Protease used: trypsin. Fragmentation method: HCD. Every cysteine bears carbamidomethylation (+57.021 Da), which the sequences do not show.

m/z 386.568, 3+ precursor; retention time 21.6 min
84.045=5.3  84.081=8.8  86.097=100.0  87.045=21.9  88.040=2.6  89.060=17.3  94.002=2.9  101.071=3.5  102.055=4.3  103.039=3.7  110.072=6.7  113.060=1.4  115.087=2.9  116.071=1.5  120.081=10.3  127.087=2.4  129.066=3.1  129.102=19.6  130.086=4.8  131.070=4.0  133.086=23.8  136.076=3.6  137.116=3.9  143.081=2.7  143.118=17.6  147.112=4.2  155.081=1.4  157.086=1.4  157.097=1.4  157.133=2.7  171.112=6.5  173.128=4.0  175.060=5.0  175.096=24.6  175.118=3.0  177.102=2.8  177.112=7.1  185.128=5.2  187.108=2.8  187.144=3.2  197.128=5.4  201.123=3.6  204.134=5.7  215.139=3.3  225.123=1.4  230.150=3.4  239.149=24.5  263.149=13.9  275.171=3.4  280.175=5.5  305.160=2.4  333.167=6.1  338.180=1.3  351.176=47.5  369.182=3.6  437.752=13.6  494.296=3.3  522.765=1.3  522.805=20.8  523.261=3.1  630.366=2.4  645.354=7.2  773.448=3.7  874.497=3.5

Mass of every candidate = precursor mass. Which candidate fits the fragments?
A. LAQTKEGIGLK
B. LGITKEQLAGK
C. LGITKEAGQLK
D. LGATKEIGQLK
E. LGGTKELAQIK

B (LGITKEQLAGK).

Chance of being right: 99%
Fragment ions:
ion	m/z
E-18 immonium	84.045
K-17 immonium	84.081
L/I immonium	86.097
Q immonium	101.071
E immonium	102.055
y1-18	129.102
y1-17	130.086
a2	143.118
y1	147.112
b2	171.112
y2-17	187.108
y2	204.134
y3	275.171
y8^2	437.752
y9^2	494.296
y10^2	522.805
y6	645.354
y7	773.448
y8	874.497